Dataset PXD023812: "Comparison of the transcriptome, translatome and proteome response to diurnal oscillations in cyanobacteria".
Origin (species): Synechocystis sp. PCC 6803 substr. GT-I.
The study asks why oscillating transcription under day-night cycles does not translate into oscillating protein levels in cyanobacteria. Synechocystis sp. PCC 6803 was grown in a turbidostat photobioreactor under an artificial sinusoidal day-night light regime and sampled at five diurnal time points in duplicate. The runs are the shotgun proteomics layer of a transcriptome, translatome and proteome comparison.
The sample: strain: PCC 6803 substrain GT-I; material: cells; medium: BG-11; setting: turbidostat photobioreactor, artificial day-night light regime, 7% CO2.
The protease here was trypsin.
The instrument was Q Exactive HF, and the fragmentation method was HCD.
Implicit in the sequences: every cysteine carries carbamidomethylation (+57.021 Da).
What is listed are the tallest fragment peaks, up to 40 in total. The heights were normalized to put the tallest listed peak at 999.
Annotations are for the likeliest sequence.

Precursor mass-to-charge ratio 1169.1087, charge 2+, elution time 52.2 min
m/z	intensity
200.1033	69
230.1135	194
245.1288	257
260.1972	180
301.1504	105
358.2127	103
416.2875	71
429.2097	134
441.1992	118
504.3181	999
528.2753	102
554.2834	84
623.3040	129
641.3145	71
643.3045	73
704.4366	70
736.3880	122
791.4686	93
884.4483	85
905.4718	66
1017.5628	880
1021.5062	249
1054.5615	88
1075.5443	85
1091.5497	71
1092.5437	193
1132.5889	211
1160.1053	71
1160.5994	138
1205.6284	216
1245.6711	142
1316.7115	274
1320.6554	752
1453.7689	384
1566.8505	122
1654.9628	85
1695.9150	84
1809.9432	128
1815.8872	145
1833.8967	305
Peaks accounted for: y2 = 260.20 | y4 = 504.32 | y6 = 704.44 | y7 = 791.47 | y9 = 1017.56 | y10 = 1132.59 | y11 = 1245.67 | y12 = 1316.71 | y13 = 1453.77 | y14 = 1566.85 | y16 = 1809.94 | y16++ = 905.47 | y19++ = 1054.56 | b2 = 230.11 | b3 = 301.15 | b4 = 429.21 | b5 = 528.28 | b6 = 643.30 | b8 = 884.45 | b9 = 1021.51 | b10 = 1092.54 | b11 = 1205.63 | b12 = 1320.66 | b17 = 1833.90 | b17-H2O = 1815.89 | p-H2O++ = 1160.11 | p-NH3++ = 1160.60 | QA internal = 200.10 | PF internal = 245.13 | LPF internal = 358.21
Possible sequences:
* TQAQVDQLHALDPESSLPFIK (prob. 99%)
Modified residues: none | Calculated monoisotopic mass: 2336.2012 Da | Cleavages seen: 15 of 20 | From protein: Uroporphyrinogen decarboxylase (hemE, P54224) | Position in protein: 106-126 | Organism: Synechocystis sp. | Order not shown by the fragments: T1-Q2, P13-E14, S16-L17, P18-F19, I20-K21